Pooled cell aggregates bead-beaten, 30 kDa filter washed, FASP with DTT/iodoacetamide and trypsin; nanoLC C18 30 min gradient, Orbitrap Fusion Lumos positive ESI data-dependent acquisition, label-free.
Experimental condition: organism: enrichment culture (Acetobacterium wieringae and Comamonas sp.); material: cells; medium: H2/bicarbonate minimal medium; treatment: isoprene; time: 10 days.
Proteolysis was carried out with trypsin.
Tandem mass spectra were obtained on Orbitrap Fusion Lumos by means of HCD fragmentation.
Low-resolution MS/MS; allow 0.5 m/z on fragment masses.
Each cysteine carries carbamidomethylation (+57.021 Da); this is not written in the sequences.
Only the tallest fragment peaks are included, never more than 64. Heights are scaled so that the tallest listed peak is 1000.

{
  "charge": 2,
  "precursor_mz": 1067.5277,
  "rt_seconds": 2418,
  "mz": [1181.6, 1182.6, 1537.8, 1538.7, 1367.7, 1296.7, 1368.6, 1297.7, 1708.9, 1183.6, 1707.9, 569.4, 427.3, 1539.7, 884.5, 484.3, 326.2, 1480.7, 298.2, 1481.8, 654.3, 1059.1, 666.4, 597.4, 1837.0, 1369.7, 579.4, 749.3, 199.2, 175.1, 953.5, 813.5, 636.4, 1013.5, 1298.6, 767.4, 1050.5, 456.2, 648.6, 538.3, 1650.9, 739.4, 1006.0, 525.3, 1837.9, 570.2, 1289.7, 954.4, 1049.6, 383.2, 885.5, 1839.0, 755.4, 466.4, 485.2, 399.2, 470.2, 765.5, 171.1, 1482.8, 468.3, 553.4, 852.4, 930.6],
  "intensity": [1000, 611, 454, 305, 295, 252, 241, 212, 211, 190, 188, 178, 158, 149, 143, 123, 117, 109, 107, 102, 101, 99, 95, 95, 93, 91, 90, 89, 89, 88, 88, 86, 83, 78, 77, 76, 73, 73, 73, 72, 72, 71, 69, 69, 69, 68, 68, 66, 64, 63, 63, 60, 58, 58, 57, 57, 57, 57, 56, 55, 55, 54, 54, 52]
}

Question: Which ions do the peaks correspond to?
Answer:
171.1  a(2)
175.1  y(1)
199.2  b(2)
298.2  b(3)
399.2  a(4)
427.3  b(4)
456.2  a(5)
466.4  b(5)-H2O
484.3  b(5)
538.3  y(4)
569.4  a(6)
579.4  b(6)-H2O
597.4  b(6)
636.4  b(7)-H2O
654.3  b(7)
666.4  y(5)
739.4  a(8)
767.4  b(8)
813.5  y(6)
884.5  y(7)
885.5  y(7) isotope
953.5  b(10)
954.4  b(10) isotope
1013.5  y(8)
1050.5  b(11)
1181.6  y(10)
1182.6  y(10) isotope
1296.7  y(11)
1297.7  y(11) isotope
1367.7  y(12)
1368.6  y(12) isotope
1480.7  y(13)
1481.8  y(13) isotope
1537.8  y(14)
1538.7  y(14) isotope
1650.9  y(15)
1707.9  y(16)
1708.9  y(16) isotope
1837.0  y(17)
1837.9  y(17) isotope

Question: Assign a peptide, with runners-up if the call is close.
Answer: TPVEGLGLADPAEAFQFTDR
Match probability: 99%

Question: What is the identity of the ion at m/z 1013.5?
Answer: m/z 1013.5 represents y(8), namely the last 8 residues (EAFQFTDR), charge 1+.

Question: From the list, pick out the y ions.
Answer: y1, y4, y5, y6, y7, y8, y10, y11, y12, y13, y14, y15, y16 and y17.